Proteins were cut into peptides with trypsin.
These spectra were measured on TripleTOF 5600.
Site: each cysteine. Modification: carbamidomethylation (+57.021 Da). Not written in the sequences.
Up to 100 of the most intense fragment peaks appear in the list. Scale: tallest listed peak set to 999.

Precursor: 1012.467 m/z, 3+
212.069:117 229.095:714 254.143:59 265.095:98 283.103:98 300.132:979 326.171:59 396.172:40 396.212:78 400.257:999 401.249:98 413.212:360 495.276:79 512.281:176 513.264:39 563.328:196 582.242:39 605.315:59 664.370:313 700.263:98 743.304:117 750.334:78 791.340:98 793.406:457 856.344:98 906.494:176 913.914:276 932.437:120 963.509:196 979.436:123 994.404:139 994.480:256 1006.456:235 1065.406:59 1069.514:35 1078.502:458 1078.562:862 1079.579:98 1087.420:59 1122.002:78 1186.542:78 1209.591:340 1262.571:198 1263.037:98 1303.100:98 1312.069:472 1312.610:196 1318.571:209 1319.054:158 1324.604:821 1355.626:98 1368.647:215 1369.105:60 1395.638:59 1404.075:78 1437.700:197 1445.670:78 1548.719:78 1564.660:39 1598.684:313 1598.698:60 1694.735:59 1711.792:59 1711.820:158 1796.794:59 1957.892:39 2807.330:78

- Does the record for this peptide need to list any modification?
  Yes, the peptide carries deamidation on N18.

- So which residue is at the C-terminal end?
  Lysine, i.e. K.

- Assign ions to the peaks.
  400.257 -> y4, 563.328 -> y5 +Y, 664.370 -> y6 +T, 793.406 -> y7 +E, 906.494 -> y8 +L, 963.509 -> y9 +G, 1078.562 -> y10 +N(+0.98), 1209.591 -> y11 +M, 1324.604 -> y12 +D, 1437.700 -> y13 +I, 1262.571 -> y22^2, 1312.069 -> y23^2 +V, 1368.647 -> y24^2 +I, 2807.330 -> y25 +A, 229.095 -> b2 +NN, 300.132 -> b3 +A, 413.212 -> b4 +I, 512.281 -> b5 +V, 1355.626 -> b12, 1598.698 -> b14 +NE, 1711.792 -> b15 +I, 913.914 -> b16^2 +D, 979.436 -> b17^2 +M, 1122.002 -> b20^2 +N(+0.98)GL, 1318.571 -> b23^2 +ETY, 1548.719 -> y14-H2O, 1303.100 -> y23-H2O^2, 1395.638 -> y25-NH3^2, 212.069 -> b2-NH3, 283.103 -> b3-NH3, 791.340 -> b14-NH3^2, 1694.735 -> b15-NH3, 1006.456 -> prec-H2O^3

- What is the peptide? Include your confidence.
  NNAIVCNIGHFDNEIDMN(+0.98)GLETYPGVK
Estimated probability: 0.99

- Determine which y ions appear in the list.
  y4, y5, y6, y7, y8, y9, y10, y11, y12, y13, y22, y23, y24 and y25.

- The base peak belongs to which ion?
  m/z 400.257 represents y4, namely the last 4 residues (PGVK), charge 1+.

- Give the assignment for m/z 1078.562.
  The identity of the m/z 1078.562 peak is y10: the last 10 residues (NGLETYPGVK), charge 1+.